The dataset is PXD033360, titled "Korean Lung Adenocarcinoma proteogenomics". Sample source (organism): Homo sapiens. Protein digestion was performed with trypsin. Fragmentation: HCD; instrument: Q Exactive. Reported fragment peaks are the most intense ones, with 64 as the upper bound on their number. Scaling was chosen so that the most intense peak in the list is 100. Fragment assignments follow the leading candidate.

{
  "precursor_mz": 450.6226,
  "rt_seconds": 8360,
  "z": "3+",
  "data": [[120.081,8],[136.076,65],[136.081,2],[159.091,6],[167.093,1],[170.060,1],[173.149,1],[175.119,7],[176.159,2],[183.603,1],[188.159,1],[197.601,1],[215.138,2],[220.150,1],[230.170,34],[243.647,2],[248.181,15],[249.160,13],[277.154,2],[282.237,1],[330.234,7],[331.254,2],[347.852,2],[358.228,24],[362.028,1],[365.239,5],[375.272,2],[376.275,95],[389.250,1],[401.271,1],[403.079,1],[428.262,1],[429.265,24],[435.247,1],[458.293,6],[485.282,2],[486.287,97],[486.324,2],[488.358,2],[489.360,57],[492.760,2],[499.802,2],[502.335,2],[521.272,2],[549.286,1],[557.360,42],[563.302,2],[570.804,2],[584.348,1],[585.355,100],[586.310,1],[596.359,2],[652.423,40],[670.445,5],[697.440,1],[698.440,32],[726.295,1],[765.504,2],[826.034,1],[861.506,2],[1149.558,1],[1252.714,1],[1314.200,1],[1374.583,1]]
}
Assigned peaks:
- 376.28: y1 +K(+229.16)
- 489.36: y2 +L
- 652.42: y3 +Y
- 765.50: y4 +I
- 358.23: b1 +(+229.16)-Q
- 429.27: b2 +A
- 486.29: b3 +G
- 585.36: b4 +V
- 698.44: b5 +I
- 861.51: b6 +Y
- 330.23: a1
- 401.27: a2
- 458.29: a3
- 557.36: a4
- 670.45: a5
- 249.16: internal IY-28
- 277.15: internal IY
- 136.08: imm(Y)
- 230.17: cleaved tag
Proposed peptide: (+229.16)-QAGVIYLK(+229.16)
Posterior probability: 99%
Lower-ranked matches: nothing close
PTMs: a TMT 6/10/11-plex tag on the N-terminus and a TMT 6/10/11-plex tag on K8; Calculated mass: 1348.8484 Da; Error: -1.8 ppm; Bonds covered: 7 of 7; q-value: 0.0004; From protein: Importin-7 (IPO7, O95373); Protein's organism: Homo sapiens